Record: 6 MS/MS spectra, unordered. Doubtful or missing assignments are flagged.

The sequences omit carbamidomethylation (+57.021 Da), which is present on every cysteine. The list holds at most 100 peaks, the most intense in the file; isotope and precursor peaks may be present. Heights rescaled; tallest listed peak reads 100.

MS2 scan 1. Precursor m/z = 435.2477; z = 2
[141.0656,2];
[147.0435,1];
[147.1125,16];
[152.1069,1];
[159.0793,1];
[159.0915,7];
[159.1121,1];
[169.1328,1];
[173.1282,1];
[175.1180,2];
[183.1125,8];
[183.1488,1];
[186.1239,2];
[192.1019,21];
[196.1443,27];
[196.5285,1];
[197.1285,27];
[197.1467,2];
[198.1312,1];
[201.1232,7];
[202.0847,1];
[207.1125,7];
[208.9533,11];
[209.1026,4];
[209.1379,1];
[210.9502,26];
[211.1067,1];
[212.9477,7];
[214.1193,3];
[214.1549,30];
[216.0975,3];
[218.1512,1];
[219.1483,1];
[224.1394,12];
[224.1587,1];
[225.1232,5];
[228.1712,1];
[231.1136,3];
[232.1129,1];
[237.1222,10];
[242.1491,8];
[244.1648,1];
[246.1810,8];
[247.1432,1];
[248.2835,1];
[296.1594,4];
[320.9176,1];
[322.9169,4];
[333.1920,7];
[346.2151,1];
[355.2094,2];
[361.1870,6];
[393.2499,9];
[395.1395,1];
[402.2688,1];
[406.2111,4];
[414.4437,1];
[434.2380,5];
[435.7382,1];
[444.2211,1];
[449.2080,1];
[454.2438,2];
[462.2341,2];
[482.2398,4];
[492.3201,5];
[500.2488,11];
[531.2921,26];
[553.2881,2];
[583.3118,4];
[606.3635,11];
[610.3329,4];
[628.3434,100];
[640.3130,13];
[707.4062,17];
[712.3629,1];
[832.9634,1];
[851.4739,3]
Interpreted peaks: y5 = 628.3434 | a2 = 214.1549 | y4 = 531.2921 | y1 = 147.1125 | b2-H2O = 224.1394 | b2 = 242.1491 | y2 = 333.1920 | Imm-W = 159.0915 | b2-NH3 = 225.1232 | internal PPTW = 482.2398 | y5-H2O = 610.3329 | internal PPT = 296.1594
Proposed peptide: QLPPTWK (likely)

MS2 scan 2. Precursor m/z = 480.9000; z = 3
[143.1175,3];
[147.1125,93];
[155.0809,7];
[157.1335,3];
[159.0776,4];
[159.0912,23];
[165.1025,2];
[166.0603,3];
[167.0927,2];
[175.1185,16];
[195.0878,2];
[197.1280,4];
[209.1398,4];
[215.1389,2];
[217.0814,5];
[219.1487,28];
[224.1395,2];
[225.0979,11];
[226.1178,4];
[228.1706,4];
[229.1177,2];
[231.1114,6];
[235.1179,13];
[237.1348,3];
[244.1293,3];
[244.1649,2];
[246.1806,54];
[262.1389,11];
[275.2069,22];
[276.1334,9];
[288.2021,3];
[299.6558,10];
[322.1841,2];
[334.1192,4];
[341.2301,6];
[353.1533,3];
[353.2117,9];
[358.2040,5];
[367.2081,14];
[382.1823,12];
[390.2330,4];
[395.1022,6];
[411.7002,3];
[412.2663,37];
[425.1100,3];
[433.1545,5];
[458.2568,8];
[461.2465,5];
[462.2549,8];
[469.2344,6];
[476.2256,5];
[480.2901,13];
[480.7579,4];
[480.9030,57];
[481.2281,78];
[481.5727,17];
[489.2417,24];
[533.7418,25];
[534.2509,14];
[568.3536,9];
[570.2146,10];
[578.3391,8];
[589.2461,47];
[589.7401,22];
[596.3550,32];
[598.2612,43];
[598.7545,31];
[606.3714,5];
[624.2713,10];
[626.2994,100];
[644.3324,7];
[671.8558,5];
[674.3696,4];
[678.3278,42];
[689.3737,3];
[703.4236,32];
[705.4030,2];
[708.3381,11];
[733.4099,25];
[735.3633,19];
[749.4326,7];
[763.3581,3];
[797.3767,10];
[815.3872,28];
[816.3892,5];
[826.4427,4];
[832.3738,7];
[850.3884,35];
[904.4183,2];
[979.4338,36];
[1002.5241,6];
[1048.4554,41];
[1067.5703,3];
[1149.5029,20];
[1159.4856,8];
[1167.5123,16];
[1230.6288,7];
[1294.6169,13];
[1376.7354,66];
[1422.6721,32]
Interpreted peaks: b6 = 626.2994 | y1 = 147.1125 | y2 = 246.1806 | b11-H2O²⁺ = 589.2461 | b11²⁺ = 598.2612 | y6 = 678.3278 | b10-H2O = 1048.4554 | b9 = 979.4338 | b8 = 850.3884 | y7 = 815.3872 | b5 = 489.2417 | b11-NH3²⁺ = 589.7401 | a7 = 735.3633 | b7²⁺ = 382.1823 | internal SH = 225.0979 | y7-H2O = 797.3767 | y4 = 462.2549 | b8-H2O = 832.3738 | internal SESE = 433.1545 | internal SE = 217.0814 | y7+i = 816.3892 | a5 = 461.2465 | internal SA = 159.0776 | y2-H2O = 228.1706 | b7 = 763.3581 | internal EV = 229.1177
Proposed peptide: RSSASHHSESEVK (near certain)

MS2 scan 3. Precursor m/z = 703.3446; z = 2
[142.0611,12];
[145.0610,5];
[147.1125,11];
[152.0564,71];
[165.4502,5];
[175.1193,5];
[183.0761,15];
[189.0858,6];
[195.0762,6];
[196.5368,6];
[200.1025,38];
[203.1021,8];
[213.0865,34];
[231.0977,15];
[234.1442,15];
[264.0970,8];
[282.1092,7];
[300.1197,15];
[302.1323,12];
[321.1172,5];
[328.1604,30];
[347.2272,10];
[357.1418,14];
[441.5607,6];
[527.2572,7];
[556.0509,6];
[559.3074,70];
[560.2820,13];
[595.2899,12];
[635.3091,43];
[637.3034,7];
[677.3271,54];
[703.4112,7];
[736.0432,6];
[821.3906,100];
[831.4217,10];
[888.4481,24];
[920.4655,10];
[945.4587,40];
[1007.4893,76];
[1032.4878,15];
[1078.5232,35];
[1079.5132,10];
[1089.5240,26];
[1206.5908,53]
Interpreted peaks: y7 = 821.3906 | y9 = 1007.4893 | y11 = 1206.5908 | y6 = 635.3091 | b9 = 945.4587 | b2 = 200.1025 | y10 = 1078.5232 | b3 = 328.1604 | b2-NH3 = 183.0761 | y11-NH3²⁺ = 595.2899 | y8 = 920.4655 | y1 = 175.1193
Proposed peptide: AQQASVWSSANTR (near certain)

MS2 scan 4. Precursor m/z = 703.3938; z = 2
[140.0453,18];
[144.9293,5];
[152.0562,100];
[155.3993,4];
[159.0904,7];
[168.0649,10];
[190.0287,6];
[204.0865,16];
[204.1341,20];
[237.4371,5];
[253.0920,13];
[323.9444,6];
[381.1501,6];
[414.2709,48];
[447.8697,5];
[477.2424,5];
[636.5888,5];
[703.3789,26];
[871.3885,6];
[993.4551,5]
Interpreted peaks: y4 = 414.2709 | y2 = 204.1341 | b2 = 253.0920 | b3 = 381.1501
Proposed peptide: HDQIGQISIPLGK (very likely)

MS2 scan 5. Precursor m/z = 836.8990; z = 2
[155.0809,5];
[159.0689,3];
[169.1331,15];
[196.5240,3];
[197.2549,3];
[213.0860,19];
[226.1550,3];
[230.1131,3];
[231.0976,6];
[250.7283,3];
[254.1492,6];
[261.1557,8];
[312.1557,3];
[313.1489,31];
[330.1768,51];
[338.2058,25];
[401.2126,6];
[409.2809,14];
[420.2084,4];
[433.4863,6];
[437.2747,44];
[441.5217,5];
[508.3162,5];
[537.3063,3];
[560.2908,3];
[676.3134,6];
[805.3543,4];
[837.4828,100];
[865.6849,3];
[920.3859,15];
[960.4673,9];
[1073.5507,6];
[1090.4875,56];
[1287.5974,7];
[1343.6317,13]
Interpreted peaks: y10 = 1090.4875 | b2-H2O = 213.0860 | y8 = 920.3859 | y13 = 1343.6317 | internal VGP = 254.1492 | y6 = 676.3134 | b2 = 231.0976 | y7 = 805.3543 | b3-H2O = 312.1557
Proposed peptide: ETVGPVGIDEVDEEGK (very likely)

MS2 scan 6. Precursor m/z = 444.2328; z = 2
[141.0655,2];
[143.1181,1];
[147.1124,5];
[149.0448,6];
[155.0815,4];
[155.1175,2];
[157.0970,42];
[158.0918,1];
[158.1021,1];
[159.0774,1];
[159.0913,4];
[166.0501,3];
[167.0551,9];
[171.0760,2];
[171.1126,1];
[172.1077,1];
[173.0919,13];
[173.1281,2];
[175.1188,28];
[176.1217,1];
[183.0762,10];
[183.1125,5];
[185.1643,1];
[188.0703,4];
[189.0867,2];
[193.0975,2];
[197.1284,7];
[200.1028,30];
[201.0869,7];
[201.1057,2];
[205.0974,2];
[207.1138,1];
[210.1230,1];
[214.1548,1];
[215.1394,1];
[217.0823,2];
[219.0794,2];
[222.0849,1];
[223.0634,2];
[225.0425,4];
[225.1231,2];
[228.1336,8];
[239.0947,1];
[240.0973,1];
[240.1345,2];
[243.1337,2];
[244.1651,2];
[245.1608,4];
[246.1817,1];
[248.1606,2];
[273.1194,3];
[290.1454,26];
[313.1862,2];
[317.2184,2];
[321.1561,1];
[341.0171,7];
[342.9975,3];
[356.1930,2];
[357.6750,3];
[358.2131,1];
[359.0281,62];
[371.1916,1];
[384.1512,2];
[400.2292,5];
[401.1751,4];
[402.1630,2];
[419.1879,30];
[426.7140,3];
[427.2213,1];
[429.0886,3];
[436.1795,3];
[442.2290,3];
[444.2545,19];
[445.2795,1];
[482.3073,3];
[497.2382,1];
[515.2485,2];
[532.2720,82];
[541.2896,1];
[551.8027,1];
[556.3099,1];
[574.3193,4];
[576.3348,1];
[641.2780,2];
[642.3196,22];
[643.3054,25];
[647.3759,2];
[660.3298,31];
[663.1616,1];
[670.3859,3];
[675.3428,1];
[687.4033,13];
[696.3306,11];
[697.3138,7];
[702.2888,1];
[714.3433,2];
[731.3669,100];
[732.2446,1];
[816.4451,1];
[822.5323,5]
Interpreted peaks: y6 = 731.3669 | y4 = 532.2720 | b2 = 157.0970 | y5 = 660.3298 | y3 = 419.1879 | internal AQ = 200.1028 | y1 = 175.1188 | y2 = 290.1454 | y5-NH3 = 643.3054 | y5-H2O = 642.3196 | b3 = 228.1336 | y3-H2O = 401.1751 | y2-NH3 = 273.1194 | internal AQIE = 442.2290 | y6-NH3²⁺ = 357.6750 | y6-NH3 = 714.3433 | internal IE = 243.1337 | y3-NH3 = 402.1630 | internal IE-H2O = 225.1231 | internal AQI = 313.1862 | b4 = 356.1930 | y4-NH3 = 515.2485 | internal AQ+i = 201.1057 | y1-NH3 = 158.0918 | internal VA-CO = 143.1181 | internal QIE = 371.1916 | y1+i = 176.1217 | internal VA = 171.1126 | b3-H2O = 210.1230 | b2+i = 158.1021 | internal AQ-CO = 172.1077 | internal IE-CO = 215.1394
Proposed peptide: GVAQIEDR (near certain)

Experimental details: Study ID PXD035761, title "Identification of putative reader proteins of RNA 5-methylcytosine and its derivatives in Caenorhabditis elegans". The sample originates from Caenorhabditis elegans. RNA pulldown study to find proteins that read 5-methylcytosine (m5C) and its oxidised derivatives (hm5C, hm5Cm, f5C) in C. elegans. Biotinylated RNA baits carrying modified cytosines in single-strand, double-strand and loop contexts were incubated with whole-worm lysates from gravid adults, with beads-only and unmodified-C baits as controls, in biological triplicate. Proteolysis was carried out with trypsin. Acquisition was done on Q Exactive. The peak lists were processed by MaxQuant, which moves fragments of known charge to their 1+ m/z.